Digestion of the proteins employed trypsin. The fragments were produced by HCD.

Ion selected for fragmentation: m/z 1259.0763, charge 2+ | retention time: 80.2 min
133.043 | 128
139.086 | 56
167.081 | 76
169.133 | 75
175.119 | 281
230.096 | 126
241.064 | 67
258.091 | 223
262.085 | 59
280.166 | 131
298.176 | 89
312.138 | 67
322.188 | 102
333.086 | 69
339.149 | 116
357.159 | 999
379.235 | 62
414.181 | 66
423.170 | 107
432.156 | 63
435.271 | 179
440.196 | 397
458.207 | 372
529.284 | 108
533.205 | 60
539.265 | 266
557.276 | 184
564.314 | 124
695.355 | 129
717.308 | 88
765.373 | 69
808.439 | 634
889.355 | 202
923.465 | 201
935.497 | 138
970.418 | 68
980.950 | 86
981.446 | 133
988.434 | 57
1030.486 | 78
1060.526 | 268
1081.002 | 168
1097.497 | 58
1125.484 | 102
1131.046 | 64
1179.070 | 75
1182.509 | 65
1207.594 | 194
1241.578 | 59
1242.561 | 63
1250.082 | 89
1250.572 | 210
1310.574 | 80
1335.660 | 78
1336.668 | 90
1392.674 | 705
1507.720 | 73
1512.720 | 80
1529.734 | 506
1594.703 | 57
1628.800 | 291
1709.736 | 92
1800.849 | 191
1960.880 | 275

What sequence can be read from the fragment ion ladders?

Precursor (2+) at m/z 1259.0763: neutral mass 2516.138 Da.

y ions read from the C-terminal end; the starting point is water plus a proton (19.018):
y1 175.119: +156.101 = R
y2 322.188: +147.069 = F
y3 435.271: +113.083 = L/I
y4 564.314: +129.043 = E
y5 695.355: +131.041 = M
y6 808.439: +113.084 = L/I
y7 923.465: +115.026 = D
y8 1060.526: +137.061 = H
y9 1207.594: +147.068 = F
y10 1335.660: +128.066 = Q
y11 1392.674: +57.014 = G
y12 1529.734: +137.060 = H
y13 1628.800: +99.066 = V
y15 1800.849: +172.049 = a gap (could be D + G, in either order)
y16 1960.880: +160.031 = C(+57.02)
Delta mass, final y ion to intact peptide (MH+): 556.27 = a gap of unknown composition

b ladder from the N-terminus, baseline proton = 1.007:
b2 258.091: +257.084 = a gap (could be C(+57.02) + P, or E + Q, in either order)
b3 357.159: +99.068 = V
b4 458.207: +101.048 = T
b5 557.276: +99.069 = V
b6 717.308: +160.032 = C(+57.02)
b8 889.355: +172.047 = a gap (could be D + G, in either order)
b10 1125.484: +236.129 = a gap (could be H + V, in either order)
b11 1182.509: +57.025 = G
b12 1310.574: +128.065 = Q
b14 1594.703: +284.129 = a gap (could be F + H, in either order)

Sequence with mass gaps: [257.084]VTVC[Carbamidomethyl][172.047]VHGQFHDLMELFR. L = Leu or Ile.

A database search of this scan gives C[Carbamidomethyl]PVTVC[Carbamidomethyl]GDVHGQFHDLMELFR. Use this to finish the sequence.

The gap of 257.084 is C[Carbamidomethyl]P, calculated 257.083.
The gap of 172.047 is GD, calculated 172.048.
Peptide mass: 2516.140 Da (calculated).

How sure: 99%
Ions assigned:
  133.043 a1
  175.119 y1
  230.096 a2
  258.091 b2
  280.166 internal-PVT-18
  298.176 internal-PVT
  322.188 y2
  333.086 internal-C[Carbamidomethyl]GD
  339.149 b3-18
  357.159 b3
  432.156 internal-VC[Carbamidomethyl]GD
  435.271 y3
  440.196 b4-18
  458.207 b4
  529.284 a5
  539.265 b5-18
  557.276 b5
  564.314 y4
  695.355 y5
  717.308 b6
  765.373 y12(2+)
  808.439 y6
  889.355 b8
  923.465 y7
  970.418 b9-18
  980.950 y16(2+)
  981.446 y16(2+) isotope
  1030.486 y17(2+)
  1060.526 y8
  1081.002 y18(2+)
  1125.484 b10
  1179.070 y20(2+)
  1182.509 b11
  1207.594 y9
  1250.082 p-18(2+)
  1250.572 p-17(2+)
  1310.574 b12
  1335.660 y10
  1336.668 y10 isotope
  1392.674 y11
  1512.720 y12-17
  1529.734 y12
  1594.703 b14
  1628.800 y13
  1800.849 y15
  1960.880 y16